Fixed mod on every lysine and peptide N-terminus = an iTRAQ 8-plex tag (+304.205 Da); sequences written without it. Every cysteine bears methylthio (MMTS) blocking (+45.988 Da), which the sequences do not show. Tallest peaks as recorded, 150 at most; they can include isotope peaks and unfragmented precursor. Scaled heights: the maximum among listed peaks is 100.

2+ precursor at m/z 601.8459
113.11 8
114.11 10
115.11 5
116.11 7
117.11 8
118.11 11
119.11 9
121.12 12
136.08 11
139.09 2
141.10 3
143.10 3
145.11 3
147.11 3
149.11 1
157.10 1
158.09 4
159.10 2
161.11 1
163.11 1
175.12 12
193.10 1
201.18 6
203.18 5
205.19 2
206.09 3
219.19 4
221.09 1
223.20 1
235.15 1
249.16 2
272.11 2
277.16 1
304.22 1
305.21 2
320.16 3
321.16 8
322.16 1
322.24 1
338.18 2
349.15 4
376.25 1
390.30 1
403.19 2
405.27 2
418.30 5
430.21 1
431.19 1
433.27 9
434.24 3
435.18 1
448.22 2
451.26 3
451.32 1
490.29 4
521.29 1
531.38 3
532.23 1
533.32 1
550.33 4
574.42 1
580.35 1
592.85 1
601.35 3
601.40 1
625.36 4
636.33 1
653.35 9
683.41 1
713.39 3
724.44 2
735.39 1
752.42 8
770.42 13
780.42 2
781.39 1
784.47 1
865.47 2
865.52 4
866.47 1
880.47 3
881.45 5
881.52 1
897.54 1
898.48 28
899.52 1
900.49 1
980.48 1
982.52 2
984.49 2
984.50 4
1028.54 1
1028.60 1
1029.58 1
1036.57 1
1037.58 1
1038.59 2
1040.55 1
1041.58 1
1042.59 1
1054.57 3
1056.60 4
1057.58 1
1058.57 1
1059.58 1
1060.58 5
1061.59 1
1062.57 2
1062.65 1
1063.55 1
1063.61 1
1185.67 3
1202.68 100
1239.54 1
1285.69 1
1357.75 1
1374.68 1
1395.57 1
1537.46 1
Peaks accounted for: y1 +R = 175.12; y2 +Y = 338.18; y3 +I = 451.26; y4 +V = 550.33; y5 +Y = 713.39; y6 +G = 770.42; b1 +Q = 433.27; b2 +G = 490.29; b3 +Y = 653.35; b4 +V = 752.42; b5 +I = 865.52; y1-NH3 = 158.09; y2-NH3 = 321.16; y3-NH3 = 434.24; b3-NH3 = 636.33; b4-NH3 = 735.39; a1 = 405.27; a3 = 625.36; parent-H2O++ = 592.85; parent = 1202.68; internal GYV = 320.16; imm. Y = 136.08; cleaved tag = 305.21; reporter ion = 113.11; reporter ion = 114.11; reporter ion = 115.11; reporter ion = 116.11; reporter ion = 117.11; reporter ion = 118.11; reporter ion = 119.11; reporter ion = 121.12; y2-NH3 iso1 = 322.16
Best candidate: QGYVIYR (secure)
PTMs: only the fixed ones
Molecular formula: C49[13C]7H87N14[15N]O14
Precursor mass error: +0.9 ppm
Bond coverage: 6 of 6
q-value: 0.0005
Species: Homo sapiens
Observed mass: 1201.677 Da

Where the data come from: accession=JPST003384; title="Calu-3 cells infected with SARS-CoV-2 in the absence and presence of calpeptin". This sample is of Homo sapiens origin. Digestion of the proteins employed trypsin. Instrument | TripleTOF 5600.